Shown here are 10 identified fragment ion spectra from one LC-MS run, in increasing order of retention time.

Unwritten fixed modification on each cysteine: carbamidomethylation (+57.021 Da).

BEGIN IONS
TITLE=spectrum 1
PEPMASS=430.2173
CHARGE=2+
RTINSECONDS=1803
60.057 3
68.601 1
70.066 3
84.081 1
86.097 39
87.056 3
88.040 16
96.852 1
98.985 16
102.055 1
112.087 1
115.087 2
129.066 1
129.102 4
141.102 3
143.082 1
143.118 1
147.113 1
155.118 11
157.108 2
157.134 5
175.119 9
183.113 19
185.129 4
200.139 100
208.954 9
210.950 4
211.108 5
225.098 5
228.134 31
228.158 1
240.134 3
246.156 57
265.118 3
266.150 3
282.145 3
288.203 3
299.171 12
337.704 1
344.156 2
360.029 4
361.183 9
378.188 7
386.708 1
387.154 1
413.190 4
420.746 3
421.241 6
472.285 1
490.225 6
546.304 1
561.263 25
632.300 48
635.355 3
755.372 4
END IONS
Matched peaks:
175.12: y1 +R
246.16: y2 +A
361.18: y3 +D
490.23: y4 +E
561.26: y5 +A
632.30: y6 +A
228.13: b2 +NL
299.17: b3 +A
157.11: y1-H2O
344.16: y3-NH3
211.11: b2-NH3
282.15: b3-NH3
87.06: a1
200.14: a2
115.09: internal AA-CO
143.08: internal AA
157.13: internal LA-CO
185.13: internal LA
387.15: internal AAED
86.10: imm. L/I
88.04: imm. D
102.06: imm. E
112.09: imm. R-NH3
Candidate: NLAAEDAR
Confidence in the match: 99%
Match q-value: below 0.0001

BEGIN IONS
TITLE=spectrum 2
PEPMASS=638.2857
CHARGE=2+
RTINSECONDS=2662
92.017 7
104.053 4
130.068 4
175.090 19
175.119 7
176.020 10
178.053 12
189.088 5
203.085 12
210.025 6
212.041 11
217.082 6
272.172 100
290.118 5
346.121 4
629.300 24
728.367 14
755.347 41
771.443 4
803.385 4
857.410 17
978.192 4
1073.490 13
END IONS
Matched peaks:
175.12: y1 +R
272.17: y2 +P
629.30: y6
728.37: y7 +V
857.41: y8 +E
1073.49: y10 +SE
203.09: b2 +MA
290.12: b3 +S
175.09: a2
189.09: internal SE-CO
217.08: internal SE
104.05: imm. M
Candidate: MASEEVGNADPR
Confidence in the match: 99%
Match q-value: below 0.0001

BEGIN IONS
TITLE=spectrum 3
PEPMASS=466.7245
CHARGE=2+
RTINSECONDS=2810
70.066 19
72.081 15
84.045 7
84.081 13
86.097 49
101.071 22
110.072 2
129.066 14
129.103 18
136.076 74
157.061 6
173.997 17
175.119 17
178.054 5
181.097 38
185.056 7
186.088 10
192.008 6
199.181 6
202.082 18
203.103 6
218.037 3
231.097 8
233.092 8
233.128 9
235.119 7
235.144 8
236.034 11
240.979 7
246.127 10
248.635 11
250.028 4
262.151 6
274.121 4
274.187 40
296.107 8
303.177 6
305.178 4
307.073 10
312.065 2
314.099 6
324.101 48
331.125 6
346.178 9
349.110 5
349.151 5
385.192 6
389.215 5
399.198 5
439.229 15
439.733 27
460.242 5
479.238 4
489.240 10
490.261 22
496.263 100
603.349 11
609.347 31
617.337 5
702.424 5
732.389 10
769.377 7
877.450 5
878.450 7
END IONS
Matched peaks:
175.12: y1 +R
262.15: y2 +S
496.26: y4 +PH
248.64: y4 2+
609.35: y5 +L
305.18: y5 2+
769.38: y6 +C
385.19: y6 2+
324.10: b2 +YC
479.24: y4-NH3
296.11: a2
235.12: internal PH
246.13: internal CL-CO
274.12: internal CL
70.07: imm. P
86.10: imm. L/I
110.07: imm. H
136.08: imm. Y
Candidate: YCLPHSR
Confidence in the match: 99%
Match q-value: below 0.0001
Looks chimeric with: SNELTDVR (2+), giving b2 202.08, y2 274.19, b3 331.13, y3 389.22, y4 490.26, y5 603.35, y6 732.39

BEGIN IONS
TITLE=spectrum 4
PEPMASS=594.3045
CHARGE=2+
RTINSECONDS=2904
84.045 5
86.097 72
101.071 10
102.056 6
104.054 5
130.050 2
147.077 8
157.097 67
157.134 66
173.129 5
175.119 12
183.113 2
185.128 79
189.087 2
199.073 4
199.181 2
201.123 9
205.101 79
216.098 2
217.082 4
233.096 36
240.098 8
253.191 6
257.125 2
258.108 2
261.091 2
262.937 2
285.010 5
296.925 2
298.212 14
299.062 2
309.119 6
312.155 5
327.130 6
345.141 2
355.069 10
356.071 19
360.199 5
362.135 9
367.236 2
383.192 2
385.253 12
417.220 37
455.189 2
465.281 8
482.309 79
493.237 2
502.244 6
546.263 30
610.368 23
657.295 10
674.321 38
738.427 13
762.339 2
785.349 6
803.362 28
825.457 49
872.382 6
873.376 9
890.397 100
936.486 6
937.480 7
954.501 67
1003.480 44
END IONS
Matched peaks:
147.08: y1 +Q
360.20: y3 +GR
417.22: y4 +G
546.26: y5 +E
674.32: y6 +Q
803.36: y7 +E
890.40: y8 +S
1003.48: y9 +L
502.24: y9 2+
185.13: b2 +AL
298.21: b3 +L
130.05: y1-NH3
657.30: y6-NH3
785.35: y7-H2O
872.38: y8-H2O
873.38: y8-NH3
493.24: y9-H2O 2+
367.24: b4-H2O
157.13: a2
173.13: internal LS-CO
183.11: internal LS-H2O
189.09: internal SE-CO
199.07: internal SE-H2O
201.12: internal LS
217.08: internal SE
240.10: internal EQ-H2O
258.11: internal EQ
327.13: internal SEQ-H2O
345.14: internal SEQ
84.05: imm. E-H2O
86.10: imm. L/I
101.07: imm. Q
102.06: imm. E
Candidate: ALLSEQEGGRQ
Confidence in the match: 99%
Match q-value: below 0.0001
Looks chimeric with: TMESQQPPIR (2+), giving y1 175.12, b2 233.10, y3 385.25, y4 482.31, y5 610.37, y6 738.43, y7 825.46, y8 954.50

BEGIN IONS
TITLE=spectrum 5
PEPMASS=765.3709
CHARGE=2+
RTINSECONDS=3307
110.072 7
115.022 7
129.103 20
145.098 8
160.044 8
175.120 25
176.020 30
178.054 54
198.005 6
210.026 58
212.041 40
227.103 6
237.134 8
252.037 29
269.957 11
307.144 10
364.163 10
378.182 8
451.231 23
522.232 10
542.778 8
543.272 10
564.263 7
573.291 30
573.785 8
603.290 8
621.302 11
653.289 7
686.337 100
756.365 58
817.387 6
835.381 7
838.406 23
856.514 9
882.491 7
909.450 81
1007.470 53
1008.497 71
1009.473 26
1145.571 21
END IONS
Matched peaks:
175.12: y1 +R
451.23: y3 +FE
653.29: y5 +SD
838.41: y7 +GK
909.45: y8 +A
1145.57: y10 +HV
573.29: y10 2+
686.34: y12 2+ +PE
522.23: b5
621.30: b6 +V
603.29: b6-H2O
756.37: prec-H2O 2+
227.10: internal PE
237.13: internal HV
364.16: internal PEH
110.07: imm. H
Candidate: GTPEHVAGKSDFER
Confidence in the match: 99%
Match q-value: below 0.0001

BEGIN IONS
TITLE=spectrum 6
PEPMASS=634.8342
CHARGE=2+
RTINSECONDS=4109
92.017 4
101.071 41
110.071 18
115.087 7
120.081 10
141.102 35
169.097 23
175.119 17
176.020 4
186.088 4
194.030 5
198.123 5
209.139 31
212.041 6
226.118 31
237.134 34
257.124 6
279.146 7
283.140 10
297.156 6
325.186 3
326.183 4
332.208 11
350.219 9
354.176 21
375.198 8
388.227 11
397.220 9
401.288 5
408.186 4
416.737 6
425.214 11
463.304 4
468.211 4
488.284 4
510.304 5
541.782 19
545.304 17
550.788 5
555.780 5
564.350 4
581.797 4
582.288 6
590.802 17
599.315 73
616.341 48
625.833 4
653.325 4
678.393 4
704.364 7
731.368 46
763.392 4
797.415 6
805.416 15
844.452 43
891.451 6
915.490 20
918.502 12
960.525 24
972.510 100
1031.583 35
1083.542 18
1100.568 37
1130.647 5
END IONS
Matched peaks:
175.12: y1 +R
375.20: y3 +AE
488.28: y4 +L
545.30: y5 +G
616.34: y6 +A
731.37: y7 +D
844.45: y8 +L
915.49: y9 +A
972.51: y10 +G
1100.57: y11 +Q
550.79: y11 2+
599.32: y12 2+ +P
169.10: b2 +AP
297.16: b3 +Q
354.18: b4 +G
425.21: b5 +A
653.33: b7 +LD
1083.54: y11-NH3
541.78: y11-H2O 2+
590.80: y12-NH3 2+
279.15: b3-H2O
408.19: b5-NH3
141.10: a2
326.18: a4
397.22: a5
625.83: prec-H2O 2+
186.09: internal QG
198.12: internal PQ-CO
226.12: internal PQ
257.12: internal QGA
283.14: internal PQG
582.29: internal PQGALD
101.07: imm. Q
Candidate: APQGALDAGLAER
Confidence in the match: 99%
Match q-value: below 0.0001

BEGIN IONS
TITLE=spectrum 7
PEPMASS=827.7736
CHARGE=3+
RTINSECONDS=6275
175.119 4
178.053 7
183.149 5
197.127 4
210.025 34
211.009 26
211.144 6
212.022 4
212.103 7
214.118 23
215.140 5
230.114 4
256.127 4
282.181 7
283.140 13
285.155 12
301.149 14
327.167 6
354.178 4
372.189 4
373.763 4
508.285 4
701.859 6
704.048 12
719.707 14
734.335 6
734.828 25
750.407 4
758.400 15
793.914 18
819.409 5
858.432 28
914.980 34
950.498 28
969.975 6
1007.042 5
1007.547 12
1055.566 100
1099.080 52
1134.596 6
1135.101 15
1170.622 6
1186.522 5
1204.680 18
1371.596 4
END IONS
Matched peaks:
175.12: y1 +R
508.29: y9 2+
701.86: y13 2+
758.40: y14 2+ +L
793.91: y15 2+ +A
858.43: y16 2+ +E
914.98: y17 2+ +L
950.50: y18 2+ +A
1007.04: y19 2+ +L
1055.57: y20 2+ +P
1099.08: y21 2+ +S
1134.60: y22 2+ +A
214.12: b3 +AAA
285.16: b4 +A
372.19: b5 +S
354.18: b5-H2O
183.15: internal PL-CO
211.14: internal PL
212.10: internal AAS-H2O
230.11: internal AAS
256.13: internal ASP
282.18: internal PLA
301.15: internal AAAS
327.17: internal AASP
1135.10: y22 2+ isotope
Candidate: AAAASPLALEALQSGDATRIEAAQR
Confidence in the match: 99%
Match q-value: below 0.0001

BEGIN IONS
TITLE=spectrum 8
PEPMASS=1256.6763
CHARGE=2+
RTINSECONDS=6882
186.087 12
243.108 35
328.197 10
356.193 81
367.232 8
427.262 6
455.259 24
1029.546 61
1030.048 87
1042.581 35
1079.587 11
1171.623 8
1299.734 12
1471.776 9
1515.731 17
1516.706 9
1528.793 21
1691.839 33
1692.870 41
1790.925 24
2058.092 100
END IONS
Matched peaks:
1042.58: y9
1171.62: y10 +E
1299.73: y11 +K
1471.78: y13 +GD
1528.79: y14 +G
1691.84: y15 +Y
1790.93: y16 +V
2058.09: y19 +PAV
1029.55: y19 2+
186.09: b2 +NA
243.11: b3 +G
356.19: b4 +L
455.26: b5 +V
328.20: a4
367.23: internal GLVP
1030.05: y19 2+ isotope
Candidate: NAGLVPAVVYGGDKEPQSVTLELR
Confidence in the match: 90%
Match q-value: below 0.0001

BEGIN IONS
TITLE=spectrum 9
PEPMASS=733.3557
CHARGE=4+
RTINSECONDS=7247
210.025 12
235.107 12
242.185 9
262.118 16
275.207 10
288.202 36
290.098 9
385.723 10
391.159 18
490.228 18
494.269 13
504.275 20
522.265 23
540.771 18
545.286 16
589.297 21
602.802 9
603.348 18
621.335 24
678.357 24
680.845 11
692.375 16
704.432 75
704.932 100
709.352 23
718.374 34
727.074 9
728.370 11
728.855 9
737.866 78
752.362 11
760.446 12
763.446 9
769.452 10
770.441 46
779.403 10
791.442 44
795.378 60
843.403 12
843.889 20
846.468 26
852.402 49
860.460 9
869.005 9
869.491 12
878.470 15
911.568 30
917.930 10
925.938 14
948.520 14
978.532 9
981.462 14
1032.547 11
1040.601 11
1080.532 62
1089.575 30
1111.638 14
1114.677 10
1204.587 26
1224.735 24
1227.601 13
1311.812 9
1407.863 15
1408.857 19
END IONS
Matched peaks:
288.20: y2 +IR
504.28: y4 +SE
603.35: y5 +V
718.37: y6 +D
846.47: y7 +K
1032.55: y8 +W
1089.58: y9 +G
545.29: y9 2+
1204.59: y10 +D
602.80: y10 2+
680.85: y12 2+ +GV
709.35: y13 2+ +G
737.87: y14 2+ +G
795.38: y15 2+ +D
852.40: y16 2+ +N
925.94: y17 2+ +F
522.27: b5
621.34: b6 +V
678.36: b7 +G
791.44: b8 +I
878.47: b9 +S
1080.53: b11 +SD
540.77: b11 2+
1227.60: b12 +F
843.40: y16-H2O 2+
843.89: y16-NH3 2+
860.46: b9-H2O
242.19: a3
494.27: a5
763.45: a8
728.86: prec-H2O 4+
290.10: internal SSD
Candidate: VGIDHVGISSDFNDGGGVDGWKDVSEIR
Confidence in the match: 99%
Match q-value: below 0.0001
Looks chimeric with: GGFEVVYPSVSAEAEPPVAVVDKVVEKK (4+), giving b3 262.12, y2 275.21, b4 391.16, b5 490.23, b6 589.30, b7 752.36, y10 1114.68, y13 1407.86

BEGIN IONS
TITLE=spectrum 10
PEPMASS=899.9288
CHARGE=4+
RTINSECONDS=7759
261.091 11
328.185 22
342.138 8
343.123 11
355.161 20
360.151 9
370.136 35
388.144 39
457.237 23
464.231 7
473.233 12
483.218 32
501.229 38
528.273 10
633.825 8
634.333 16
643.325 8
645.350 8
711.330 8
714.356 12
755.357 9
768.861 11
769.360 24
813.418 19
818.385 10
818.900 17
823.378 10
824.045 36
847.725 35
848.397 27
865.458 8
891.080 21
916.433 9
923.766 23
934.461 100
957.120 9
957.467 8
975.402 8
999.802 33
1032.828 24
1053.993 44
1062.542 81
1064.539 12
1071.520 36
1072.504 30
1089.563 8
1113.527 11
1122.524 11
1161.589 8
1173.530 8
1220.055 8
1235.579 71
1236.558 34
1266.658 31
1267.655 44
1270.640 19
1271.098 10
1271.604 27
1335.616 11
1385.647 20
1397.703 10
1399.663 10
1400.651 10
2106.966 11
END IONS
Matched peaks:
934.46: y8
1071.52: y9 +H
2106.97: y17
1053.99: y17 2+
1122.52: y18 2+ +H
1235.58: y20 2+ +PE
824.05: y20 3+
1271.10: y21 2+ +A
847.73: y21 3+
1335.62: y22 2+ +E
923.77: y23 3+ +V
999.80: y25 3+ +EV
1032.83: y26 3+ +V
388.14: b5
501.23: b6 +L
1113.53: y18-H2O 2+
370.14: b5-H2O
483.22: b6-H2O
711.33: b8-H2O
360.15: a5
473.23: a6
328.19: internal VEV
1271.60: y21 2+ isotope
Candidate: SGDGALVEVVEAPEHPWFVACQFHPEFTSTPR
Confidence in the match: 90%
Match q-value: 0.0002

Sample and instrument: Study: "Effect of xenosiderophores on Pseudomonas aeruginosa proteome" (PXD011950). The sample originates from Pseudomonas aeruginosa PAO1. The study asks how Pseudomonas aeruginosa changes its proteome when it senses siderophores made by other microbes (xenosiderophores). PAO1 was grown under iron starvation with or without different xenosiderophores, and cell lysates were analysed by shotgun proteomics in biological triplicates. Cells lysed by sonication; protein precipitated with ammonium acetate in methanol, reduced, alkylated and digested with trypsin; nanoLC-MS/MS on an EASY-nLC 1000 with a Q Exactive Plus, label-free shotgun proteomics. Sample details: strain: PAO1; material: cell lysate; medium: iron-starvation medium. Proteolysis was carried out with trypsin.